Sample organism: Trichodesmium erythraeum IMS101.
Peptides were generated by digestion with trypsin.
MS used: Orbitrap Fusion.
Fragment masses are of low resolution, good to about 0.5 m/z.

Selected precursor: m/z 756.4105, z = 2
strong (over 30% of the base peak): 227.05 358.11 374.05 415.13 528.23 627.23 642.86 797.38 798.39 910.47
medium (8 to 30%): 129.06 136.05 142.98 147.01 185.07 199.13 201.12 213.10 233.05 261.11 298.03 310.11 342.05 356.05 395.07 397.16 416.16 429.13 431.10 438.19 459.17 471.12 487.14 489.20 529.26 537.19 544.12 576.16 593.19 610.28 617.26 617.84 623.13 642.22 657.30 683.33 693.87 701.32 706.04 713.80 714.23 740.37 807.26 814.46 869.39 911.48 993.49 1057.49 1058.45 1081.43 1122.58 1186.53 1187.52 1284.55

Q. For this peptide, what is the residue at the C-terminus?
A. K, that is, lysine.

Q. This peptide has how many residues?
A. Residues: 15.

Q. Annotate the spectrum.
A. y1-H2O 129.06; y1 147.01; a2 201.12; y3 261.11; a3 298.03; y4 358.11; y5-H2O 397.16; y5 415.13; y5 iso1 416.16; y6 528.23; y7-NH3 610.28; y7 627.23; y13 2+ 642.22; y8 740.37; y9 797.38; y9 iso1 798.39; y10 910.47; y10 iso1 911.48; y11 1057.49; y12 1186.53

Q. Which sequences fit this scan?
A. IDPEM[+15.9949]IGLVIGPGGK 99%

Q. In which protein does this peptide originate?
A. Polyribonucleotide nucleotidyltransferase (pnp, Q115K2), residues 570 to 584.